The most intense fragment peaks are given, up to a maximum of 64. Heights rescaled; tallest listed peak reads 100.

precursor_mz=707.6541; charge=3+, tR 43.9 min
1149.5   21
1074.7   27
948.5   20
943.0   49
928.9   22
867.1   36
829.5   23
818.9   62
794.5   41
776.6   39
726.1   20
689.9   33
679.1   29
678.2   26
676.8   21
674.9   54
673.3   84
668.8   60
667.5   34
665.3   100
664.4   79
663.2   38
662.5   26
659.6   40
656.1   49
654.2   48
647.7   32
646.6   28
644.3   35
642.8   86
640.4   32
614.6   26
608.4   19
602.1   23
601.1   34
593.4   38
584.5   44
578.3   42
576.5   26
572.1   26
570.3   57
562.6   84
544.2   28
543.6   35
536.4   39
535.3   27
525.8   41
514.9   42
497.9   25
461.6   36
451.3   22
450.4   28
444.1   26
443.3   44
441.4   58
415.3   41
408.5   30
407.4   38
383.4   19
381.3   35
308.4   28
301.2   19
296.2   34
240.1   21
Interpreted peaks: {"450.4": "y4", "578.3": "y5 +Q", "794.5": "y7 +TD", "525.8": "y9++ +QQ", "654.2": "y11++ +QQ", "646.6": "y16+++", "679.1": "y17+++ +P", "443.3": "b4", "614.6": "b5 +K(+43.01)", "536.4": "b9++", "664.4": "b11++ +QQ"}
ID: SPEEK(+43.01)SNQQQQTDQSSTR [tentative]; else (+43.01)-SPEEKSNQQQQTDQSSTR [speculative]
The doubt is over which residue is modified.

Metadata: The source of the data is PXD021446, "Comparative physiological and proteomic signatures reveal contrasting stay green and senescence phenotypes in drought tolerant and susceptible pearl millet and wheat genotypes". Species in the dataset: Triticum aestivum and [Pennisetum] glaucum subsp. monodii. Recorded for this sample: extract: total protein, SDS-PAGE pre-fractionated, in-gel tryptic digest. Digestion enzyme: trypsin. The spectra come from LTQ Orbitrap Elite, and fragmentation was by CID. Expect fragment mass errors of up to 0.5 m/z.